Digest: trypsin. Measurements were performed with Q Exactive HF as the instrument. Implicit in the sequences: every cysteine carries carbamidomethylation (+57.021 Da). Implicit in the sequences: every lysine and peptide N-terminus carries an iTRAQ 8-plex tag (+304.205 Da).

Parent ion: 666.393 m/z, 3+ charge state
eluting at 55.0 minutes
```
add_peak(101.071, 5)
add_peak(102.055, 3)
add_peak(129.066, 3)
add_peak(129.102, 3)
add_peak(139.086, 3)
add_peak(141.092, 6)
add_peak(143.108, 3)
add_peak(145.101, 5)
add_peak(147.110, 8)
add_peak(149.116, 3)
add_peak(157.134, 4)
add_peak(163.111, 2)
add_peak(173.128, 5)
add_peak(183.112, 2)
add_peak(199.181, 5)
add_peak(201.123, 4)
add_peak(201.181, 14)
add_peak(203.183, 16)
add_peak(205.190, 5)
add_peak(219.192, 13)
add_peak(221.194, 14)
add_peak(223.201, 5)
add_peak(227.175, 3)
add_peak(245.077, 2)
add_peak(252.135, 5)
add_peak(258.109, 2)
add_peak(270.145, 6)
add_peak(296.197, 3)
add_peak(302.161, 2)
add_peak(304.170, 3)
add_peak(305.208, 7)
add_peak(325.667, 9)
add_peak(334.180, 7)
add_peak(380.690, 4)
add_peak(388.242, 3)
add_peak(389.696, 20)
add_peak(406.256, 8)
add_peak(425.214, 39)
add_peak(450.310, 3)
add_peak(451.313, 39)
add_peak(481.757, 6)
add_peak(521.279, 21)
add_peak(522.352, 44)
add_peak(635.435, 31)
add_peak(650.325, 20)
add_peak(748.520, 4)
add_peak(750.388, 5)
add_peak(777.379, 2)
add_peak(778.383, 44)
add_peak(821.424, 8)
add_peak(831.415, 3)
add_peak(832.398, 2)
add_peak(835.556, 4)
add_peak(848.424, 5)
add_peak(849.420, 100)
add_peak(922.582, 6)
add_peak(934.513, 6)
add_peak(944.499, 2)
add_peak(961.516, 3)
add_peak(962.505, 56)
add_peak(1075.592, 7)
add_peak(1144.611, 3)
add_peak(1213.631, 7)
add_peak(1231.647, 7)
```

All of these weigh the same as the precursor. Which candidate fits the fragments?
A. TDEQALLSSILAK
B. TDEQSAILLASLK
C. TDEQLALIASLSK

Choice A (TDEQALLSSILAK).

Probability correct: 99%
Fragment ions: {"101.071": "Imm-Q", "102.055": "Imm-E", "173.128": "int(LS-CO)", "183.112": "int(LS-H2O)", "199.181": "int(LL-CO)", "201.123": "int(LS)", "227.175": "int(LL)", "245.077": "int(DE)", "258.109": "int(EQ)", "305.208": "intact tag", "406.256": "b1", "451.313": "y1", "521.279": "b2", "522.352": "y2", "635.435": "y3", "650.325": "b3", "748.520": "y4", "750.388": "a4", "778.383": "b4", "821.424": "a5", "831.415": "b5-H2O", "832.398": "b5-NH3", "835.556": "y5", "849.420": "b5", "922.582": "y6", "934.513": "a6", "944.499": "b6-H2O", "962.505": "b6", "1075.592": "b7", "1144.611": "b8-H2O", "1231.647": "b9-H2O"}